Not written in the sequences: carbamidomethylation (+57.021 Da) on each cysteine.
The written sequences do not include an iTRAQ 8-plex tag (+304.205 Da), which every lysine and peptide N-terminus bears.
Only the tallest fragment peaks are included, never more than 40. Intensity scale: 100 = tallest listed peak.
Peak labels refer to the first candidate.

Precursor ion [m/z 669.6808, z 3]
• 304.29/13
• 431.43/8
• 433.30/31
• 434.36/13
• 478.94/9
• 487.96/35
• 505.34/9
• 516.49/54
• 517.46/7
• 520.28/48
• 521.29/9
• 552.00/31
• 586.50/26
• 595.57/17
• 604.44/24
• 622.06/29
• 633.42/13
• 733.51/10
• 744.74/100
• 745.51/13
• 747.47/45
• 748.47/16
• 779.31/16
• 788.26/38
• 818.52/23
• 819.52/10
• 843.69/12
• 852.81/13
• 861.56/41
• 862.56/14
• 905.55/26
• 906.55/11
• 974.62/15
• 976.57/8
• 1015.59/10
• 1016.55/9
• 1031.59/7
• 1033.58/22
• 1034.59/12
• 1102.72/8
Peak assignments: 304.29 is y2, 433.30 is y3, 487.96 is b6++, 505.34 is b2, 516.49 is b7++, 520.28 is y4, 521.29 is y4 iso1, 552.00 is b8++, 586.50 is b9-H2O++ or b3-H2O, 595.57 is b9++, 604.44 is b3, 622.06 is b10-H2O++, 633.42 is y5, 733.51 is b4, 744.74 is b12++, 747.47 is y6, 748.47 is y6 iso1, 788.26 is b13++, 818.52 is y7, 819.52 is y7 iso1, 843.69 is b14-H2O++ or b5-H2O, 852.81 is b14++, 861.56 is b5, 862.56 is b5 iso1, 905.55 is y8, 906.55 is y8 iso1, 974.62 is b6, 976.57 is y9, 1015.59 is y10-H2O, 1031.59 is b7, 1033.58 is y10, 1034.59 is y10 iso1, 1102.72 is b8
Potential peptides: {"EAVEQLGASANLSEER": 0.99}
Mods: only the fixed ones; Chemical formula: C76[13C]7H139N24[15N]O32; Share of listed intensity explained: 91%; Bond coverage: 13 of 15; Observed mass: 2006.021 Da

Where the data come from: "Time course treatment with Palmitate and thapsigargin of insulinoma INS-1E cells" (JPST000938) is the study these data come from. The sample material stems from Rattus rattus. Proteins digested, iTRAQ 8-plex labelled, pooled, fractionated by liquid chromatography (fractions each run separately), analysed by LC-MS/MS on LTQ Orbitrap Velos. The protein sample was treated with trypsin for digestion. For these measurements the instrument was LTQ Orbitrap Velos and fragmentation was done by CID. Low-resolution MS/MS; allow 0.5 m/z on fragment masses.